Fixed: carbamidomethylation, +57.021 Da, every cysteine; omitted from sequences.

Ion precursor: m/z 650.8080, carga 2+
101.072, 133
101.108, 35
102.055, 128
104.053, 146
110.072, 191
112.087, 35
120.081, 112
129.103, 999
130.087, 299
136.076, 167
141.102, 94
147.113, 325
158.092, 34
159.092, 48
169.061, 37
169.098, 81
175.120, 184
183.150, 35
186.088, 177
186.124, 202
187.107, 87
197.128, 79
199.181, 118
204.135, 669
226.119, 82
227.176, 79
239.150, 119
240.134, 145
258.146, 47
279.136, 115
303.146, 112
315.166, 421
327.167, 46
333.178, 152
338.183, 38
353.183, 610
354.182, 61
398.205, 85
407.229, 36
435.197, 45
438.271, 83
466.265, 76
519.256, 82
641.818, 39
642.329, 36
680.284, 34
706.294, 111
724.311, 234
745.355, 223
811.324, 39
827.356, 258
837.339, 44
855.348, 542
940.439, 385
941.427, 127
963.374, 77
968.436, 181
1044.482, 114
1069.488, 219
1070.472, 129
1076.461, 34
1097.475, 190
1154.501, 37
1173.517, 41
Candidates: {"YRDMGTMIEGK": "99%"}
Modifications: none | Molecular formula: C54H89N15O18S2 | Theoretical neutral mass: 1299.5951 Da | Intensity explained: 61% | Bonds covered: 6 of 10 | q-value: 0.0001 | Source protein: Elongation factor 1-alpha (NCU04790, V5IKU8) | Precursor neutral mass: 1299.601 Da | Order not fixed by the main ion series: Y1-D3, M4-T6
Fragment annotation:
immonium K: 101.108
immonium E: 102.055
immonium M: 104.053
immonium R-NH3: 112.087
y1-H2O: 129.103
y1-NH3: 130.087
immonium Y: 136.076
y1: 147.113
y2-H2O: 186.124
y2-NH3: 187.107
y2: 204.135
b2-NH3: 303.146
y3-H2O: 315.166
y3: 333.178
b3: 435.197
b6-H2O: 706.294
b6: 724.311
a7: 827.356
b7-H2O: 837.339
b7: 855.348
a8: 940.439
b8: 968.436
a9: 1069.488
b9: 1097.475
b10: 1154.501

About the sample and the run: Taxon: Neurospora crassa. The proteins underwent trypsin digestion. The mass spectrometer was Q Exactive.